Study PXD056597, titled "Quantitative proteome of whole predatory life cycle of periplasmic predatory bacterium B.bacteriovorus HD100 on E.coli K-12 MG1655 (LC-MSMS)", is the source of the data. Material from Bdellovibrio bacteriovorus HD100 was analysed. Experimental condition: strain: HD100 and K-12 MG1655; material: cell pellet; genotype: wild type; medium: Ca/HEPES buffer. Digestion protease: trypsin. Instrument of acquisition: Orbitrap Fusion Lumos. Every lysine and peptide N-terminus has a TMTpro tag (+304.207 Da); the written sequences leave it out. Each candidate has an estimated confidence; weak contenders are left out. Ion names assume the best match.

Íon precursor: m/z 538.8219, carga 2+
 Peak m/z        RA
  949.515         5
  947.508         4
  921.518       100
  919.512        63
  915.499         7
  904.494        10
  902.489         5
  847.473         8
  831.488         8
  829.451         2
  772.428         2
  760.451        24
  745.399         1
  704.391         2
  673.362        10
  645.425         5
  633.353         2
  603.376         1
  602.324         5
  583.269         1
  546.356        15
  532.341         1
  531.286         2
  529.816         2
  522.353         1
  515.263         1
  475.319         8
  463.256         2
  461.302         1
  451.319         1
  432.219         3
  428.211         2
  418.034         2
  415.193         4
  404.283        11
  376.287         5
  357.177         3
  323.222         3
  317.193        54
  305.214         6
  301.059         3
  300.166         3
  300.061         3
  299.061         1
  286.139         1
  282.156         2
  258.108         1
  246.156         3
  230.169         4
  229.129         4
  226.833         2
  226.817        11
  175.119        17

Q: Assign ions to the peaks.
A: [(317.193, "y3"), (760.451, "b5"), (175.119, "y1"), (546.356, "b3"), (404.283, "b1"), (673.362, "y7"), (475.319, "b2"), (831.488, "b6"), (305.214, "tag ion"), (376.287, "a1"), (645.425, "b4"), (602.324, "y6"), (229.129, "y2-NH3"), (415.193, "y4-NH3"), (300.166, "y3-NH3"), (246.156, "y2"), (432.219, "y4"), (357.177, "int(AAVD)"), (531.286, "y5"), (529.816, "prec-H2O(2+)"), (258.108, "int(DAA)"), (286.139, "int(AVD)")]

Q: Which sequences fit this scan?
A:
#1 VAAVDAAR - firm, 99%

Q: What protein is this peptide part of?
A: YARHG domain-containing protein (Bd2480, Q6MKC2), residues 351 to 358.

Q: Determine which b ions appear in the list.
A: b1, b2, b3, b4, b5 and b6.

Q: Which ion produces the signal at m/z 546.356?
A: The signal at m/z 546.356 corresponds to b3, namely the first 3 residues (VAA), charge 1+.

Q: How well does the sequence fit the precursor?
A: The m/z calculates to 538.8228, so the error is -1.7 ppm.